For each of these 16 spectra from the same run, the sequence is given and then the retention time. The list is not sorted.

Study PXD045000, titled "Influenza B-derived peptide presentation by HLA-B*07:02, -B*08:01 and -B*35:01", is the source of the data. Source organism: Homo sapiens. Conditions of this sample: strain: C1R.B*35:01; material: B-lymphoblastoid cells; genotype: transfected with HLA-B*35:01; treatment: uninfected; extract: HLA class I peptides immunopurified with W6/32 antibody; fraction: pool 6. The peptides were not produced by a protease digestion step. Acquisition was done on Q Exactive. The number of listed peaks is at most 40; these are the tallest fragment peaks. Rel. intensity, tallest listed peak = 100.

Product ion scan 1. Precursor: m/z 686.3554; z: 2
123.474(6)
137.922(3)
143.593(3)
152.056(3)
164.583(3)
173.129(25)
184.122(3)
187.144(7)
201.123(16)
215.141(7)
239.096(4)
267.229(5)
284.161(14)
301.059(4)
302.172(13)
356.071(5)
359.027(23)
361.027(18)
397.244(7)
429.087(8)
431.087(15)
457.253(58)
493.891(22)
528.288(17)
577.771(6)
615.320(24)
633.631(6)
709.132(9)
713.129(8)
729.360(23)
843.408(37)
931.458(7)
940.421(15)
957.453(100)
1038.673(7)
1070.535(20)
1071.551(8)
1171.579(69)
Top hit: TVTLNNNSAPANR
How sure: very high
Next best: none
What each peak is: 173.129 -> a2 | 187.144 -> internal TL-CO | 201.123 -> b2 | 215.141 -> internal TL | 284.161 -> b3-H2O | 302.172 -> b3 | 397.244 -> b4-H2O | 457.253 -> y4 | 528.288 -> y5 | 615.320 -> y6 | 729.360 -> y7 | 843.408 -> y8 | 940.421 -> y9-NH3 | 957.453 -> y9 | 1070.535 -> y10 | 1171.579 -> y11
Eluted at 24.8 min

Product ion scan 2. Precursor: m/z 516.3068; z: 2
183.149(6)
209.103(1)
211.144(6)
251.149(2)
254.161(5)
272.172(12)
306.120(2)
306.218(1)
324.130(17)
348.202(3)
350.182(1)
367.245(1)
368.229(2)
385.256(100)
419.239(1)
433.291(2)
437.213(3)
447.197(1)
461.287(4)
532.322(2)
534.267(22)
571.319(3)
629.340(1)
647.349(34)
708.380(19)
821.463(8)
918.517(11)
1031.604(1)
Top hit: IPIHADPRL
How sure: very high
Next best: none
What each peak is: 183.149 -> a2 | 209.103 -> internal HA | 211.144 -> b2 | 251.149 -> internal IH | 254.161 -> internal PR | 306.218 -> b3-H2O | 324.130 -> internal HAD | 348.202 -> internal PIH | 367.245 -> y3-H2O | 368.229 -> y3-NH3 | 385.256 -> y3 | 419.239 -> internal PIHA | 433.291 -> a4 | 437.213 -> internal IHAD | 461.287 -> b4 | 532.322 -> b5 | 534.267 -> internal PIHAD | 571.319 -> y5 | 629.340 -> b6-H2O | 647.349 -> b6 | 708.380 -> y6 | 821.463 -> y7 | 918.517 -> y8 | 1031.604 -> precursor
Eluted at 34.3 min

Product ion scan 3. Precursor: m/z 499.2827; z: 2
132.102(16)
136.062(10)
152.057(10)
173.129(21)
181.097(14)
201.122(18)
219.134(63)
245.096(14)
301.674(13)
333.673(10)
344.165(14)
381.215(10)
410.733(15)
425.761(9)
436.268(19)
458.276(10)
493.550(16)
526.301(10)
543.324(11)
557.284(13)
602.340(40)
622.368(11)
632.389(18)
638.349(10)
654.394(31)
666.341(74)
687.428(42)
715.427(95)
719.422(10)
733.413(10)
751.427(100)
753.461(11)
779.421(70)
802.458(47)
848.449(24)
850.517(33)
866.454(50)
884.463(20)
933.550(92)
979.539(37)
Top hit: M[Oxidation]PVKGHISI
How sure: very high
Next best: none
What each peak is: 132.102 -> y1 | 181.097 -> b2-CH4SO | 201.122 -> y2-H2O | 219.134 -> y2 | 245.096 -> b2 | 333.673 -> b6 2+ | 344.165 -> b3 | 381.215 -> b7-H2O 2+ | 425.761 -> y8 2+ | 436.268 -> internal KGHI | 526.301 -> y5 | 602.340 -> b6-CH4SO | 632.389 -> internal PVKGHI | 638.349 -> a6 | 654.394 -> y6 | 666.341 -> b6 | 715.427 -> b7-CH4SO | 751.427 -> a7 | 753.461 -> y7 | 779.421 -> b7 | 802.458 -> b8-CH4SO | 848.449 -> b8-H2O | 850.517 -> y8 | 866.454 -> b8
Eluted at 26.9 min

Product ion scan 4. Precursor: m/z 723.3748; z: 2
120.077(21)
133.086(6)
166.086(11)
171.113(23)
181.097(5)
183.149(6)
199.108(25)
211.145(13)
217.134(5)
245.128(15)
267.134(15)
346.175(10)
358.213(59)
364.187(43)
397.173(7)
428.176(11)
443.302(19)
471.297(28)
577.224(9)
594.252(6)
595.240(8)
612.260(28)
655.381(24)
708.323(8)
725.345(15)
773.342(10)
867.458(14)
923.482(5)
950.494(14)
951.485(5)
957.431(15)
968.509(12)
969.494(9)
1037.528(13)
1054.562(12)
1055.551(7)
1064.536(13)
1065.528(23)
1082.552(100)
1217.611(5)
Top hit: LPFLPSPDTNPTF
How sure: very high
Next best: none
What each peak is: 166.086 -> y1 | 171.113 -> internal PT-CO | 181.097 -> internal PT-H2O | 183.149 -> a2 | 199.108 -> internal PT | 211.145 -> b2 | 217.134 -> internal PF-CO | 245.128 -> internal PF | 267.134 -> y2 | 346.175 -> y3-H2O | 358.213 -> b3 | 364.187 -> y3 | 397.173 -> internal PSPD | 428.176 -> internal PDTN | 443.302 -> a4 | 471.297 -> b4 | 612.260 -> internal PSPDTN | 655.381 -> b6 | 773.342 -> y7-H2O | 867.458 -> b8 | 950.494 -> b9-H2O | 957.431 -> y9-H2O | 968.509 -> b9 | 1054.562 -> a10 | 1064.536 -> b10-H2O | 1065.528 -> b10-NH3 | 1082.552 -> b10
Eluted at 76.0 min

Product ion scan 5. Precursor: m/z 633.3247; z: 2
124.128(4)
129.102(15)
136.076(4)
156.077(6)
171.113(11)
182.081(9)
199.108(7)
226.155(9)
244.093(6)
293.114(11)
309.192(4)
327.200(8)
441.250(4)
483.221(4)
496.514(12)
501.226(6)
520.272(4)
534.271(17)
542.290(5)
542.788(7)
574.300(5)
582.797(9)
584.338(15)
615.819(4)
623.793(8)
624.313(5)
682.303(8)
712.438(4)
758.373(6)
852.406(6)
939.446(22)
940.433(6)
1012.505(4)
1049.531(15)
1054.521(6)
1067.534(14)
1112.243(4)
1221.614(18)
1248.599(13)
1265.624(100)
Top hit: TPKSAVKNEEY
How sure: very high
Next best: none
What each peak is: 136.076 -> imm(Y) | 171.113 -> a2 | 182.081 -> y1 | 199.108 -> b2 | 226.155 -> internal PK | 244.093 -> internal NE | 293.114 -> y2-H2O | 309.192 -> b3-H2O | 327.200 -> b3 | 501.226 -> internal KNEE | 534.271 -> y9 2+ | 542.788 -> b10 2+ | 582.797 -> y10 2+ | 584.338 -> b6 | 624.313 -> precursor-H2O 2+ | 682.303 -> y5 | 712.438 -> b7 | 852.406 -> y7 | 939.446 -> y8 | 1049.531 -> y9-H2O | 1067.534 -> y9
Eluted at 20.2 min

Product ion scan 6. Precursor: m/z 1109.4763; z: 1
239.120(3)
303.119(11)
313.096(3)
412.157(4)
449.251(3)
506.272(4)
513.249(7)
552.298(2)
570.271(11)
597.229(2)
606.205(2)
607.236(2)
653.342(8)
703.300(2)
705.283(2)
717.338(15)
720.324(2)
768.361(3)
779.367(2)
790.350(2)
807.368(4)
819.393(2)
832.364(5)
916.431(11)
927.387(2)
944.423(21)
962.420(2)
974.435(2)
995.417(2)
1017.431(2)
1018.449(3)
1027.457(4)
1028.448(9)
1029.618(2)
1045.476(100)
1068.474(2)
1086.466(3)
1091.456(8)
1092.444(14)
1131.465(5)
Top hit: NYDFGPIHM[Oxidation]
How sure: very high
Next best: none
What each peak is: 449.251 -> y4-CH4SO | 506.272 -> y5-CH4SO | 513.249 -> y4 | 570.271 -> y5 | 597.229 -> b5 | 653.342 -> y6-CH4SO | 717.338 -> y6 | 768.361 -> y7-CH4SO | 779.367 -> a7 | 807.368 -> b7 | 832.364 -> y7 | 916.431 -> a8 | 927.387 -> b8-NH3 | 944.423 -> b8 | 995.417 -> y8 | 1045.476 -> precursor-CH4SO | 1091.456 -> precursor-H2O | 1092.444 -> precursor-NH3
Eluted at 48.2 min

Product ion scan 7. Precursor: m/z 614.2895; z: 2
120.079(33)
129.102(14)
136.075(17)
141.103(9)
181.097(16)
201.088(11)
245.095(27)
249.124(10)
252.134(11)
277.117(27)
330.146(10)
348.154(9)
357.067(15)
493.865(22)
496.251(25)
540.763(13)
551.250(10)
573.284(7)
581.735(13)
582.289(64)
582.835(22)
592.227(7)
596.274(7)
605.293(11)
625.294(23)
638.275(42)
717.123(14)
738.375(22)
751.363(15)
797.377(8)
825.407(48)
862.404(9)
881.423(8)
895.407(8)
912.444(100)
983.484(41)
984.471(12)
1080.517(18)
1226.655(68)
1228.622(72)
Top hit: M[Oxidation]PASSLESRSF
How sure: very high
Next best: none
What each peak is: 120.079 -> imm(F) | 181.097 -> b2-CH4SO | 245.095 -> b2 | 252.134 -> b3-CH4SO | 496.251 -> y4 | 540.763 -> y10 2+ | 582.289 -> precursor-CH4SO 2+ | 605.293 -> precursor-H2O 2+ | 625.294 -> y5 | 738.375 -> y6 | 825.407 -> y7 | 895.407 -> y8-NH3 | 912.444 -> y8 | 983.484 -> y9 | 1080.517 -> y10
Eluted at 33.9 min

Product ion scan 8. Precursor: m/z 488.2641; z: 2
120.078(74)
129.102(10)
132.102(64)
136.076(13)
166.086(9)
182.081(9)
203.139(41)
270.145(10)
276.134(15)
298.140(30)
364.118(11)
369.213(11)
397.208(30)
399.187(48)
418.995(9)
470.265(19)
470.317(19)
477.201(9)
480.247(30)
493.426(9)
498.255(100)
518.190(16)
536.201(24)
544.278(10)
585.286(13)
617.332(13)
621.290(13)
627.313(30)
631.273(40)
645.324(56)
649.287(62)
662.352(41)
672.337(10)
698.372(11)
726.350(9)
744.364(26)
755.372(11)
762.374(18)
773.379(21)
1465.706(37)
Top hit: TPAEVFQAL
How sure: very high
Next best: none
What each peak is: 132.102 -> y1 | 203.139 -> y2 | 270.145 -> b3 | 276.134 -> internal FQ | 298.140 -> internal PAE | 397.208 -> internal PAEV | 399.187 -> b4 | 480.247 -> b5-H2O | 498.255 -> b5 | 544.278 -> internal PAEVF | 617.332 -> a6 | 627.313 -> b6-H2O | 645.324 -> b6 | 672.337 -> internal PAEVFQ | 755.372 -> b7-H2O | 773.379 -> b7
Eluted at 65.0 min

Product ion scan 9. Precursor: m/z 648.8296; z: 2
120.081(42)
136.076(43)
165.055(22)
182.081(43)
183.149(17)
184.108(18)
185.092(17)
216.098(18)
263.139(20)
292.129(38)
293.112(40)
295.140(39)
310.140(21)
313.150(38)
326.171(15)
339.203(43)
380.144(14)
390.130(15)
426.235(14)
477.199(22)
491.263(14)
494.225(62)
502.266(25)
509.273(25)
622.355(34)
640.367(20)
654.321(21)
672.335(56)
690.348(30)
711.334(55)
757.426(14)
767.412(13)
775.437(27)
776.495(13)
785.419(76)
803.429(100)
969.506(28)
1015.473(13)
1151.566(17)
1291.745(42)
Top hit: YPIQSTIPSQY
How sure: very high
Next best: none
What each peak is: 136.076 -> imm(Y) | 182.081 -> y1 | 185.092 -> internal PS | 216.098 -> internal QS | 292.129 -> y2-H2O | 293.112 -> y2-NH3 | 295.140 -> internal PSQ-H2O | 310.140 -> y2 | 313.150 -> internal PSQ | 339.203 -> internal PIQ | 380.144 -> y3-NH3 | 426.235 -> internal PIQS | 477.199 -> y4-NH3 | 494.225 -> y4 | 502.266 -> b4 | 640.367 -> internal PIQSTI | 672.335 -> b6-H2O | 690.348 -> b6 | 775.437 -> a7 | 785.419 -> b7-H2O | 803.429 -> b7 | 969.506 -> b9-H2O
Eluted at 54.5 min

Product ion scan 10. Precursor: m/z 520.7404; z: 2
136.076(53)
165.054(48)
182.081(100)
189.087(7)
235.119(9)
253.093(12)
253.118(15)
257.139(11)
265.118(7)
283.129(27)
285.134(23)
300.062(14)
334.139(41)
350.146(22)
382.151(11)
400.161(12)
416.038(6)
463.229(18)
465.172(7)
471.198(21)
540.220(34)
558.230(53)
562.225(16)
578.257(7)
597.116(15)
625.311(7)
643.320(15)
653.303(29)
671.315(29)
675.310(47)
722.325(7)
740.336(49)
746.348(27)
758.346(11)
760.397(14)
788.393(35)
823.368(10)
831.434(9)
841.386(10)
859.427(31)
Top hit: HFDASLSTY
How sure: very high
Next best: none
What each peak is: 136.076 -> imm(Y) | 182.081 -> y1 | 189.087 -> internal ST | 257.139 -> a2 | 265.118 -> y2-H2O | 283.129 -> y2 | 285.134 -> b2 | 334.139 -> internal FDA | 382.151 -> b3-H2O | 400.161 -> b3 | 471.198 -> b4 | 540.220 -> b5-H2O | 558.230 -> b5 | 643.320 -> a6 | 653.303 -> b6-H2O | 671.315 -> b6 | 740.336 -> b7-H2O | 758.346 -> b7 | 841.386 -> b8-H2O
Eluted at 42.0 min

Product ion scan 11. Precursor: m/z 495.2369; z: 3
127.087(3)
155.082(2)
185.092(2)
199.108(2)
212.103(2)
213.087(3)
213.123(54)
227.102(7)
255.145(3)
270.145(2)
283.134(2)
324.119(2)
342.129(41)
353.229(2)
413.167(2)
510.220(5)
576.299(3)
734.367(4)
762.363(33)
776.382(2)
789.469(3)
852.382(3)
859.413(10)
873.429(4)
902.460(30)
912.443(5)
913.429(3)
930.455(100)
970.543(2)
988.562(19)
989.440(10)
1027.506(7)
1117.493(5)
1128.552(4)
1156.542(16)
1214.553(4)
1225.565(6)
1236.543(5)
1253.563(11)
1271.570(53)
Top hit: GPGAHRGEPAPEDPP
How sure: very high
Next best: none
What each peak is: 127.087 -> a2 | 155.082 -> b2 | 185.092 -> internal DP-CO | 199.108 -> internal EP-CO | 212.103 -> b3 | 213.087 -> internal DP | 213.123 -> y2 | 227.102 -> internal EP | 255.145 -> a4 | 283.134 -> b4 | 324.119 -> internal PED-H2O | 342.129 -> internal PED | 413.167 -> internal APED | 510.220 -> internal PAPED | 576.299 -> b6 | 734.367 -> a8 | 762.363 -> b8 | 859.413 -> b9 | 902.460 -> a10 | 912.443 -> b10-H2O | 913.429 -> b10-NH3 | 930.455 -> b10 | 1027.506 -> b11 | 1128.552 -> a12 | 1156.542 -> b12 | 1253.563 -> b13-H2O | 1271.570 -> b13
Eluted at 22.4 min

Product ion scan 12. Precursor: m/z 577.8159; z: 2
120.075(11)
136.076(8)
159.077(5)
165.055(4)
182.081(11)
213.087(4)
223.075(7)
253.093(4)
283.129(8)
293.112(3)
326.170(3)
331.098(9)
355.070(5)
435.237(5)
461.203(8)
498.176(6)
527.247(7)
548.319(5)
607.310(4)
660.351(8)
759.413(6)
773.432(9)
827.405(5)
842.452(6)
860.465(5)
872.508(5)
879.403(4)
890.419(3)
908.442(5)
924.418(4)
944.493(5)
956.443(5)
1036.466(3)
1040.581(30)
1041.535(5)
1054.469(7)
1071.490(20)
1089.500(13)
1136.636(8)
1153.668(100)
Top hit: LPTVHPQVTY
How sure: very high
Next best: none
What each peak is: 136.076 -> imm(Y) | 182.081 -> y1 | 283.129 -> y2 | 548.319 -> b5 | 607.310 -> y5 | 773.432 -> b7 | 872.508 -> b8 | 944.493 -> y8 | 1041.535 -> y9
Eluted at 41.5 min

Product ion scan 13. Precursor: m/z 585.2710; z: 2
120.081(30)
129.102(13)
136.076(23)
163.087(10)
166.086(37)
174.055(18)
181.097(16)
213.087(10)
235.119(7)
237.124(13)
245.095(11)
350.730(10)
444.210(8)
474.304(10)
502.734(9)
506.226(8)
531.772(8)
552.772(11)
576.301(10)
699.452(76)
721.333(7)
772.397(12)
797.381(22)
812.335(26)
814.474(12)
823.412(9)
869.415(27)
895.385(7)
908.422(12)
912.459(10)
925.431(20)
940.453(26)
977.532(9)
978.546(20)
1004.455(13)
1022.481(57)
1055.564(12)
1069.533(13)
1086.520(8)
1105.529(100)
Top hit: M[Oxidation]PQKYGPDAF
How sure: very high
Next best: none
What each peak is: 120.081 -> imm(F) | 136.076 -> imm(Y) | 166.086 -> y1 | 181.097 -> b2-CH4SO | 237.124 -> y2 | 245.095 -> b2 | 502.734 -> b9 2+ | 506.226 -> y5 | 721.333 -> b6 | 797.381 -> y7 | 869.415 -> b8-CH4SO | 908.422 -> y8-NH3 | 925.431 -> y8 | 940.453 -> b9-CH4SO | 1004.455 -> b9 | 1022.481 -> y9
Eluted at 35.8 min

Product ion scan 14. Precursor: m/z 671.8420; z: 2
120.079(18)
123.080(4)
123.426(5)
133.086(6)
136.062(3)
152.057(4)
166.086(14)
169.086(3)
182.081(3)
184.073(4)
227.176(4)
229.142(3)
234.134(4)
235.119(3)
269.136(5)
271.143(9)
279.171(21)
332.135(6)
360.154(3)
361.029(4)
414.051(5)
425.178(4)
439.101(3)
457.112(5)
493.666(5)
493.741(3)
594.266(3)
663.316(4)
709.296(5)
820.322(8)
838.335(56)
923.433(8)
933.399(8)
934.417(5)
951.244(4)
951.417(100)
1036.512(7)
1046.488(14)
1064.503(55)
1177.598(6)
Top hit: HPDPFDEIILF
How sure: very high
Next best: none
What each peak is: 120.079 -> imm(F) | 166.086 -> y1 | 227.176 -> internal II | 235.119 -> b2 | 279.171 -> y2 | 332.135 -> b3-H2O | 360.154 -> internal DPF | 594.266 -> b5 | 663.316 -> precursor-NH3 2+ | 709.296 -> b6 | 820.322 -> b7-H2O | 838.335 -> b7 | 933.399 -> b8-H2O | 951.417 -> b8 | 1036.512 -> a9 | 1046.488 -> b9-H2O | 1064.503 -> b9 | 1177.598 -> b10
Eluted at 76.6 min

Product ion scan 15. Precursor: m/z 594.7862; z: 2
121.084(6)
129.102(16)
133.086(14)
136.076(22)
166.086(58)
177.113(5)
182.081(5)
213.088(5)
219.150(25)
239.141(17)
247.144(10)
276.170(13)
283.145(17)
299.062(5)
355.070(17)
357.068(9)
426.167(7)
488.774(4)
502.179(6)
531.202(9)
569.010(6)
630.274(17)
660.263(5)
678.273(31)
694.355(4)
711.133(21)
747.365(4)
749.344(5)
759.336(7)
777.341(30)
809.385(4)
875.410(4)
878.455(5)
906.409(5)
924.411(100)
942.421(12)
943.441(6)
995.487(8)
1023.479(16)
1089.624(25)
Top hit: FVFKGDDDVF
How sure: very high
Next best: none
What each peak is: 166.086 -> y1 | 219.150 -> a2 | 247.144 -> b2 | 276.170 -> internal FK | 694.355 -> b6 | 777.341 -> y7-H2O | 809.385 -> b7 | 924.411 -> b8 | 942.421 -> y8 | 995.487 -> a9 | 1023.479 -> b9
Eluted at 58.1 min

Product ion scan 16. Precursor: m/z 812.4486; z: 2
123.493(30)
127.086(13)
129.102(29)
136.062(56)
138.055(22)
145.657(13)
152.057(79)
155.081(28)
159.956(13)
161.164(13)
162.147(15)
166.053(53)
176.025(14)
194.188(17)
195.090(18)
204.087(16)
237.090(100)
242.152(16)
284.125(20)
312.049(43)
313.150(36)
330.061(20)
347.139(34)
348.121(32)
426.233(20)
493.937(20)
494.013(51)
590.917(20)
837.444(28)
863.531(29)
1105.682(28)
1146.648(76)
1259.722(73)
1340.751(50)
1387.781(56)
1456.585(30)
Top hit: GPEPSQLKPLVIQAM[Oxidation]
How sure: very high
Next best: none
What each peak is: 127.086 -> a2 | 155.081 -> b2 | 166.053 -> y1 | 237.090 -> y2 | 242.152 -> internal QL | 284.125 -> b3 | 313.150 -> internal PSQ | 347.139 -> y3-H2O | 348.121 -> y3-NH3 | 426.233 -> internal PSQL | 837.444 -> b8 | 1146.648 -> b11 | 1259.722 -> b12 | 1340.751 -> y12 | 1387.781 -> b13
Eluted at 50.0 min